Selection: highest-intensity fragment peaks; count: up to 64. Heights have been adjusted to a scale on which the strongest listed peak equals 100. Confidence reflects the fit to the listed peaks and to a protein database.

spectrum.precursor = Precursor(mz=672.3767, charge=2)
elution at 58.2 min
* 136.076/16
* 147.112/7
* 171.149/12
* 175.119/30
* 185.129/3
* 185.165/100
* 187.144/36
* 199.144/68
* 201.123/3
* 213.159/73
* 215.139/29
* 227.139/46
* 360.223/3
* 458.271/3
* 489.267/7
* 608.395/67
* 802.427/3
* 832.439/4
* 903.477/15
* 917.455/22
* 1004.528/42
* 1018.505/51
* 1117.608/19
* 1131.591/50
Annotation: {"147.112": "y1 +K", "360.223": "y4 +AAA", "489.267": "y5 +E", "802.427": "y8 +EAI", "917.455": "y9 +D", "1018.505": "y10 +T", "1131.591": "y11 +I", "213.159": "b2 +IV", "201.123": "y2-NH3", "185.165": "a2", "185.129": "AI internal", "187.144": "IT-CO internal", "215.139": "IT internal"}
Match: IVITDEAIEAAAK
Reliability: 99%
Modified residues: none
Elemental formula: C59H102N14O21
Theoretical neutral mass: 1342.7344 Da
Mass error: +3.3 ppm
Matched intensity: 55%
Bond coverage: 7 of 12
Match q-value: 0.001
Precursor neutral mass: 1342.739 Da
Residues whose order the peaks leave open: I1-V2, E6-I8

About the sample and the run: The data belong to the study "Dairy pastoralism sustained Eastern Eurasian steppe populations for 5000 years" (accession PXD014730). Ancient dental calculus from individuals at archaeological sites in the Eastern Eurasian steppe was analysed by shotgun proteomics to detect dietary milk proteins. The aim was to date the onset of ruminant and horse dairying across about 5000 years. The sample: organism: Homo sapiens (ancient); material: dental calculus; extract: demineralized, SP3 protein extraction. Digestion protease: trypsin. Acquisition instrument: Q Exactive.